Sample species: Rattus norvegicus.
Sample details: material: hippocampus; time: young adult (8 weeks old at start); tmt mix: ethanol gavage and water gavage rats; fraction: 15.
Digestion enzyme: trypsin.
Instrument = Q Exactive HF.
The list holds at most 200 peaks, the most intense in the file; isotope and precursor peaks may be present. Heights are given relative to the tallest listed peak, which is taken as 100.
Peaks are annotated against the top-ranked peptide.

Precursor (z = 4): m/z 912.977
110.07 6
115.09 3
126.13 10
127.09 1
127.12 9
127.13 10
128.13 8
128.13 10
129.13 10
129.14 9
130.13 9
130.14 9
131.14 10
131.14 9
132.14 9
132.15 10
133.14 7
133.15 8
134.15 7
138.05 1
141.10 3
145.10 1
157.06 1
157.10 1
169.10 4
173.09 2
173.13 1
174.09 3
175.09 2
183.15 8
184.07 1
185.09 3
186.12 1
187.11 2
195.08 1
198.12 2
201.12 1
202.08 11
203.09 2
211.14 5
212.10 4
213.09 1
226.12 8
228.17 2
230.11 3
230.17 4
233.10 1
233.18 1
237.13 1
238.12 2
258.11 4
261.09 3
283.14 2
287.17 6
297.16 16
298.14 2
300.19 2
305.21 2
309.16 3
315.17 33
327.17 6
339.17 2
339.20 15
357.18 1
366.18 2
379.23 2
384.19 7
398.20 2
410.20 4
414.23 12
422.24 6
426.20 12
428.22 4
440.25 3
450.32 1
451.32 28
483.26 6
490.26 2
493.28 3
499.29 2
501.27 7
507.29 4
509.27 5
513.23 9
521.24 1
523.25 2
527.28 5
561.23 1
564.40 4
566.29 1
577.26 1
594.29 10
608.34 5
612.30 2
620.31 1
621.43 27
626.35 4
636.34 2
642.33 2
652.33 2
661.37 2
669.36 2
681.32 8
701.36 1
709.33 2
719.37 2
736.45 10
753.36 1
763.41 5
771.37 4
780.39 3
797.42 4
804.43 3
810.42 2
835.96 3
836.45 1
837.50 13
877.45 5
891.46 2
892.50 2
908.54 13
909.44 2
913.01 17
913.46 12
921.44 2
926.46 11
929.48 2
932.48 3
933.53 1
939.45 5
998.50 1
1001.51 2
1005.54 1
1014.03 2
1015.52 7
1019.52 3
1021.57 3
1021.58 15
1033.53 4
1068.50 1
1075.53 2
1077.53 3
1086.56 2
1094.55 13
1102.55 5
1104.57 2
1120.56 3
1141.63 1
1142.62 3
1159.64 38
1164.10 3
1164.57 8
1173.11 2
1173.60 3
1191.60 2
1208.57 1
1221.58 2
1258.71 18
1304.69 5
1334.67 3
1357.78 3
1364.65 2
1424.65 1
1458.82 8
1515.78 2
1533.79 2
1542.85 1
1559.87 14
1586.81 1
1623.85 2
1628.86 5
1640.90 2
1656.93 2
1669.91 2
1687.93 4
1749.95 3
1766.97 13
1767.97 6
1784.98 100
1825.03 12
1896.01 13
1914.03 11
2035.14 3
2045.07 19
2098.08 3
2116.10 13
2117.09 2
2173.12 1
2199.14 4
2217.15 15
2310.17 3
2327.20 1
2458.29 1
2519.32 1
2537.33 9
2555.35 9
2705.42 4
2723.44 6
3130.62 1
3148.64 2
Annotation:
| m/z | ion |
|---|---|
| 451.32 | y1 |
| 564.40 | y2 |
| 621.43 | y3 |
| 736.45 | y4 |
| 837.50 | y5 |
| 908.54 | y6 |
| 1159.64 | y8 |
| 1258.71 | y9 |
| 1357.78 | y10 |
| 1458.82 | y11 |
| 1559.87 | y12 |
| 1687.93 | y13 |
| 1784.98 | y14 |
| 1914.03 | y15 |
| 2045.07 | y16 |
| 2116.10 | y17 |
| 2217.15 | y18 |
| 1173.11 | y19^2+ |
| 2458.29 | y20 |
| 2555.35 | y21 |
| 2723.44 | y23 |
| 3148.64 | y27 |
| 202.08 | b2 |
| 315.17 | b3 |
| 414.23 | b4 |
| 501.27 | b5 |
| 669.36 | b7 |
| 797.42 | b8 |
| 926.46 | b9 |
| 1094.55 | b11 |
| 1191.60 | b12 |
| 1304.69 | b13 |
| 1533.79 | b15 |
| 1141.63 | y8-H2O |
| 1142.62 | y8-NH3 |
| 1542.85 | y12-NH3 |
| 1669.91 | y13-H2O |
| 835.96 | y13-NH3^2+ |
| 1766.97 | y14-H2O |
| 1896.01 | y15-H2O |
| 1014.03 | y16-H2O^2+ |
| 2098.08 | y17-H2O |
| 2199.14 | y18-H2O |
| 2327.20 | y19-H2O |
| 1164.10 | y19-H2O^2+ |
| 2537.33 | y21-H2O |
| 2705.42 | y23-H2O |
| 3130.62 | y27-H2O |
| 184.07 | b2-H2O |
| 297.16 | b3-H2O |
| 298.14 | b3-NH3 |
| 483.26 | b5-H2O |
| 652.33 | b7-NH3 |
| 780.39 | b8-NH3 |
| 909.44 | b9-NH3 |
| 1077.53 | b11-NH3 |
| 1173.60 | b12-H2O |
| 1515.78 | b15-H2O |
| 1586.81 | b16-H2O |
| 174.09 | a2 |
| 287.17 | a3 |
| 141.10 | int PA-CO |
| 145.10 | int TA-CO |
| 157.10 | int SP-CO |
| 169.10 | int PA |
| 173.09 | int TA |
| 173.13 | int SL-CO |
| 175.09 | int AM-CO |
| 183.15 | int PL-CO |
| 185.09 | int SP |
| 187.11 | int VS |
| 198.12 | int PQ-CO |
| 201.12 | int SL |
| 203.09 | int AM |
| 211.14 | int PL |
| 212.10 | int QT-H2O |
| 226.12 | int PQ |
| 230.11 | int QT |
| 233.10 | int ME-CO |
| 237.13 | int VH |
| 258.11 | int QE |
| 261.09 | int ME |
| 300.19 | int SLV |
| 309.16 | int PQT-H2O |
| 327.17 | int PQT |
| 339.20 | int PLQ |
| 379.23 | int PAPL |
| 384.19 | int SPAQ |
| 426.20 | int PAQE |
| 428.22 | int PQTT |
| 440.25 | int PLQT |
| 507.29 | int PAPLQ |
| 523.25 | int PAQEP |
| 527.28 | int PQTTV |
| 594.29 | int PAQEPA |
| 608.34 | int PAPLQT |
| 626.35 | int PQTTVV |
| 642.33 | int PLQTAM |
| 110.07 | imm. H |
| 305.21 | cleaved tag |
| 126.13 | tag reporter |
| 127.12 | tag reporter |
| 127.13 | tag reporter |
| 128.13 | tag reporter |
| 128.13 | tag reporter |
| 129.13 | tag reporter |
| 129.14 | tag reporter |
| 130.13 | tag reporter |
| 130.14 | tag reporter |
| 131.14 | tag reporter |
| 131.14 | tag reporter |
| 132.14 | tag reporter |
| 132.15 | tag reporter |
| 133.14 | tag reporter |
| 133.15 | tag reporter |
| 134.15 | tag reporter |
| 1767.97 | y14-H2O isotope |
| 2117.09 | y17 isotope |
Peptide matches: {"NSLVSPAQEPAPLQTAMEPQTTVVHNATDGIK[TMTpro]": "confident"}
Mods: a TMTpro tag on K32; Elemental formula: C151[13C]7H259N41[15N]2O53S; Theoretical neutral mass: 3647.8790 Da; Bonds covered: 27 of 31; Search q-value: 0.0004; Observed mass: 3647.879 Da; Order not fixed by the main ion series: N1-S2, P6-A7, P10-A11, H25-N26